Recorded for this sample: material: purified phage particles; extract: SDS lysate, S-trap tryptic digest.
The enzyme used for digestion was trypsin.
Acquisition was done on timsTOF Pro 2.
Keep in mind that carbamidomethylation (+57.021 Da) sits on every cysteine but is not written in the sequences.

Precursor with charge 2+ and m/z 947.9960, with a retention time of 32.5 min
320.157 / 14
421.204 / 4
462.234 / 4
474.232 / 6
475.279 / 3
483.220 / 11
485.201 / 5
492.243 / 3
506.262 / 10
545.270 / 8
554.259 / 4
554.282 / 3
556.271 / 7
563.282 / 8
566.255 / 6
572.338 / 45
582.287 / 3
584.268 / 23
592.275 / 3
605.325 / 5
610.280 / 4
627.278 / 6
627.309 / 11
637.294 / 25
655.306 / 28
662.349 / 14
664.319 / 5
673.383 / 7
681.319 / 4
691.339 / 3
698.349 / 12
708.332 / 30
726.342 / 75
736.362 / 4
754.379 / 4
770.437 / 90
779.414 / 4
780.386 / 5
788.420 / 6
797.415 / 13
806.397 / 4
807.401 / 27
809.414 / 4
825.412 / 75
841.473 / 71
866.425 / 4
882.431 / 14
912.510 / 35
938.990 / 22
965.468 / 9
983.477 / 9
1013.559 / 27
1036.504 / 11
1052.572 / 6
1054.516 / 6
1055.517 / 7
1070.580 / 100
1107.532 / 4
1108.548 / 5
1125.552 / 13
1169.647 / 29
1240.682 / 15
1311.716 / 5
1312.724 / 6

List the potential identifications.
GYVYTAAVGTAAPTPSQLK, 0.99

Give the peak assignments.
572.34 (y_5), 673.38 (y_6), 770.44 (y_7), 841.47 (y_8), 912.51 (y_9), 1013.56 (y_10), 1070.58 (y_11), 1169.65 (y_12), 1240.68 (y_13), 1311.72 (y_14), 788.42 (y_16^2), 320.16 (b_3), 483.22 (b_4), 584.27 (b_5), 655.31 (b_6), 726.34 (b_7), 825.41 (b_8), 882.43 (b_9), 983.48 (b_10), 1054.52 (b_11), 1125.55 (b_12), 1052.57 (y_11-H2O), 779.41 (y_16-H2O^2), 566.26 (b_5-H2O), 637.29 (b_6-H2O), 708.33 (b_7-H2O), 807.40 (b_8-H2O), 965.47 (b_10-H2O), 1036.50 (b_11-H2O), 1107.53 (b_12-H2O), 556.27 (a_5), 627.31 (a_6), 698.35 (a_7), 797.42 (a_8), 938.99 (precursor-H2O^2), 1055.52 (b_11+i), 1312.72 (y_14+i)

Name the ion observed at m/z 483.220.
m/z 483.220 is identified as b_4, representing the first 4 residues (GYVY), charge 1+.